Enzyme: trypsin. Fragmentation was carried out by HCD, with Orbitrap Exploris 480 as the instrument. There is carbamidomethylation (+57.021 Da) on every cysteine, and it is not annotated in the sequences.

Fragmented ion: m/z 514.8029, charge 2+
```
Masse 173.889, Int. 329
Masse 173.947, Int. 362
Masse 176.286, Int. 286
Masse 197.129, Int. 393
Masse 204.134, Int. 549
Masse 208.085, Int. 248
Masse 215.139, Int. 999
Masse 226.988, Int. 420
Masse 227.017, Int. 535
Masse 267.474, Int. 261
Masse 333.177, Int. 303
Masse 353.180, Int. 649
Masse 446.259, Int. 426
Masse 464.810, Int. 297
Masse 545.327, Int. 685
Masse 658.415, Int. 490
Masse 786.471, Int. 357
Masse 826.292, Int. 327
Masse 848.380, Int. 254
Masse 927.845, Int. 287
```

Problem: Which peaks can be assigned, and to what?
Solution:
204.134: y2
333.177: y3
446.259: y4
545.327: y5
658.415: y6
786.471: y7
353.180: b3-18
215.139: a2

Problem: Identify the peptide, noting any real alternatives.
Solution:
- EIQIVLEGK	99%

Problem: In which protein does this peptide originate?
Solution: ATP-dependent zinc metalloprotease YME1L1 (YME1L1, Q96TA2), residues 760 to 768.

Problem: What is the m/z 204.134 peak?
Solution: You are looking at y2 at m/z 204.134, which corresponds to the last 2 residues (GK), charge 1+.

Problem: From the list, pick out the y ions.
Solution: y2, y3, y4, y5, y6 and y7.

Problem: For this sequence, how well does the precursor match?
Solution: Theoretical m/z 514.8030; mass error -0.1 ppm.